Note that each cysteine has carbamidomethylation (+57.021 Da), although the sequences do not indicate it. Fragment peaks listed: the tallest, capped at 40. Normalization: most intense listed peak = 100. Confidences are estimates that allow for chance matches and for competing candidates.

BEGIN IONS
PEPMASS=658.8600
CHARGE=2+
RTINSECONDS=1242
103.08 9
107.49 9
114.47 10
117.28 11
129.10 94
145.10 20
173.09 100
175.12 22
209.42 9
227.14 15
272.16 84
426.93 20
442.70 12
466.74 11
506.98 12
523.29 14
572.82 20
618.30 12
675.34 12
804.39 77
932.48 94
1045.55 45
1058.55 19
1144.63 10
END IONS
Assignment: TAVIKENEREK (99%)
Modified residues: none
Mass error: -3.1 ppm
Explained intensity: 78%
Cleavages seen: 5 of 10
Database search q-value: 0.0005
Protein: STE20-like serine/threonine-protein kinase (SLK, Q9H2G2)
Observed mass: 1315.705 Da
Peak identities: 129.10 y(1)-H2O | 145.10 a(2) | 173.09 b(2) | 272.16 b(3) | 466.74 y(7)++ | 523.29 y(8)++ | 572.82 y(9)++ | 675.34 y(5) | 804.39 y(6) | 932.48 y(7) | 1045.55 y(8) | 1144.63 y(9)

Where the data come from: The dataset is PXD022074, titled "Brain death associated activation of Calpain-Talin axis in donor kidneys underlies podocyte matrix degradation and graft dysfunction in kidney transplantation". Organism: Homo sapiens. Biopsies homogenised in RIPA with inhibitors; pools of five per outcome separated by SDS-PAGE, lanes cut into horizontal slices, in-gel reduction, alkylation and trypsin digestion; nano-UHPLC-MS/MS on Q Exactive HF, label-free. Sample conditions: run type: fraction series; material: kidney cortex biopsy, pooled; fraction: gel slice 05. The digest was prepared with trypsin. Data acquired on Q Exactive HF.